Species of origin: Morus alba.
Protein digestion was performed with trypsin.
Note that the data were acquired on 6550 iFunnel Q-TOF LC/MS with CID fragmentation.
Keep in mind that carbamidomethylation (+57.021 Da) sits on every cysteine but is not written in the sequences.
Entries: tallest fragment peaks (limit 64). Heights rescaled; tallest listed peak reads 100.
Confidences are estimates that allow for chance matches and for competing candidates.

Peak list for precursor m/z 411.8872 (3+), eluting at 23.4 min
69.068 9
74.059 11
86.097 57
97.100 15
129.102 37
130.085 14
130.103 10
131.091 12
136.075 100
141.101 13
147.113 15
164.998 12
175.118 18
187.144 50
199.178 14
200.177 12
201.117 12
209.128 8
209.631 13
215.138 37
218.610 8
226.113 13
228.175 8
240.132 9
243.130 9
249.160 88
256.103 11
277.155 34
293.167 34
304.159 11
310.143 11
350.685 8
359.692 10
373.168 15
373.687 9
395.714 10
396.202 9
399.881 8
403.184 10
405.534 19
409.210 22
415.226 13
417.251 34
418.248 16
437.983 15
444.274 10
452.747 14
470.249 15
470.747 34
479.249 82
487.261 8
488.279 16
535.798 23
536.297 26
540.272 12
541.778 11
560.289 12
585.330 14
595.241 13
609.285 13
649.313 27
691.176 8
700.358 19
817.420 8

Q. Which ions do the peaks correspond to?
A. 175.118 y1 +R, 304.159 y2 +E, 417.251 y3 +L, 209.128 y3++, 488.279 y4 +A, 585.330 y5 +P, 293.167 y5++, 700.358 y6 +D, 350.685 y6++, 479.249 y8++ +EK, 535.798 y9++ +I, 277.155 b2 +YI, 649.313 b5 +EKD, 373.687 b6++ +P, 817.420 b7 +A, 409.210 b7++, 470.249 y8-H2O++, 470.747 y8-NH3++, 249.160 a2, 373.168 int(EKD), 86.097 immonium L/I, 136.075 immonium Y, 536.297 y9++ isotope

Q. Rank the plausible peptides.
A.
- YIEKDPALER (confidence 0.99)

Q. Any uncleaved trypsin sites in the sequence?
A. Yes, 1: after K4.